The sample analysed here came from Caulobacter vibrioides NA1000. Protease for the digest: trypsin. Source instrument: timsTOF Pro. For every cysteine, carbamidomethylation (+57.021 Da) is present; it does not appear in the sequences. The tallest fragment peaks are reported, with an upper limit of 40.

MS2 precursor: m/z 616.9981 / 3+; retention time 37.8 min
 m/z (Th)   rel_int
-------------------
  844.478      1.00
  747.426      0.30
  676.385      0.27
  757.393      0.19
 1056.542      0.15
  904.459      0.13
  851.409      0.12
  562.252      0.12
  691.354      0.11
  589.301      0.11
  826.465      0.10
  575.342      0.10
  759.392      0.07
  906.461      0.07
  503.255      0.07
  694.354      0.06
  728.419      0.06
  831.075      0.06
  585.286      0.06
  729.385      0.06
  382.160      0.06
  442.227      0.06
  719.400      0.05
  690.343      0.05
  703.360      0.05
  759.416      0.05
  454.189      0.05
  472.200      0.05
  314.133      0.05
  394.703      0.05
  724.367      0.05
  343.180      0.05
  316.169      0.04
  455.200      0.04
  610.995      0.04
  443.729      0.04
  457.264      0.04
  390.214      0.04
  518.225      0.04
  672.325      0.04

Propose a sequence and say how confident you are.
AMIKPSEFTPATSDLLK (prob. 0.99)

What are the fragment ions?
575.342 -> y5 | 676.385 -> y6 | 747.426 -> y7 | 844.478 -> y8 | 703.360 -> y13++ | 316.169 -> b3 | 757.393 -> b7 | 904.459 -> b8 | 503.255 -> b9++ | 826.465 -> y8-H2O | 694.354 -> y13-H2O++ | 443.729 -> b8-H2O++ | 610.995 -> p-H2O+++ | 314.133 -> internal-PSE | 442.227 -> internal-KPSE | 562.252 -> internal-PSEFT | 585.286 -> internal-PATSDL

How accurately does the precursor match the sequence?
The expected m/z is 616.9974, making the error +1.2 ppm.